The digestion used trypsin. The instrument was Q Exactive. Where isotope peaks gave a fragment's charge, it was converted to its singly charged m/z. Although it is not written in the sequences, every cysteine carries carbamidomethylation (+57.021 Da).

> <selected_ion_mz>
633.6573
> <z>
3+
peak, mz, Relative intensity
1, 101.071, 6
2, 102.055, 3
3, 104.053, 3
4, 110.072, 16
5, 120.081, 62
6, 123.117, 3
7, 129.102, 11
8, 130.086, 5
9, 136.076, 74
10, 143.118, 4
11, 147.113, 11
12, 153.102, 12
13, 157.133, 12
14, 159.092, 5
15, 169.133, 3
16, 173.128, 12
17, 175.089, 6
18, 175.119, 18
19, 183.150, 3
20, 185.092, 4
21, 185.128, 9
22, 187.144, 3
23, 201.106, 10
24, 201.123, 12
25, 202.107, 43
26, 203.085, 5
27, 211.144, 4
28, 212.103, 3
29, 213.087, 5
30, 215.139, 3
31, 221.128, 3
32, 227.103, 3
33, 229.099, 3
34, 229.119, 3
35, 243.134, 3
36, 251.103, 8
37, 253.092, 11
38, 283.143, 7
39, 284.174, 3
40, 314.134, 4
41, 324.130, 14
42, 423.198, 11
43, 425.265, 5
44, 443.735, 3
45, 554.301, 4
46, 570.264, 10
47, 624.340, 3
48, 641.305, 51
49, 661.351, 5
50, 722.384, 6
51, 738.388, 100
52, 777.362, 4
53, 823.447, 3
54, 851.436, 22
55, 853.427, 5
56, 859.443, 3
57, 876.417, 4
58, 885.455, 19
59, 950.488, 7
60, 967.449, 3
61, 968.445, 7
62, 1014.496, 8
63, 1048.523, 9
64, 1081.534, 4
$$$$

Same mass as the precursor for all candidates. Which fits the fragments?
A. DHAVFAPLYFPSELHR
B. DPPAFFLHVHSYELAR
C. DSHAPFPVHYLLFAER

Option A, DHAVFAPLYFPSELHR. Ion types: b and y; matched: 14 for A, 3 for B and 1 for C.

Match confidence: 99%
Annotated peaks:
738.388,y(6)
136.076,immonium Y
120.081,immonium F
641.305,b(6)
851.436,b(8)
885.455,y(7)
175.119,y(1)
110.072,immonium H
324.130,b(3)
423.198,b(4)
253.092,b(2)
570.264,b(5)
1048.523,y(8)
1014.496,b(9)
425.265,y(3)
211.144,int. PL
314.134,int. PSE
185.092,int. PS
554.301,y(4)
183.150,int. PL-CO
823.447,a(8)
215.139,int. EL-CO
102.055,immonium E
243.134,int. EL
212.103,b(4)^2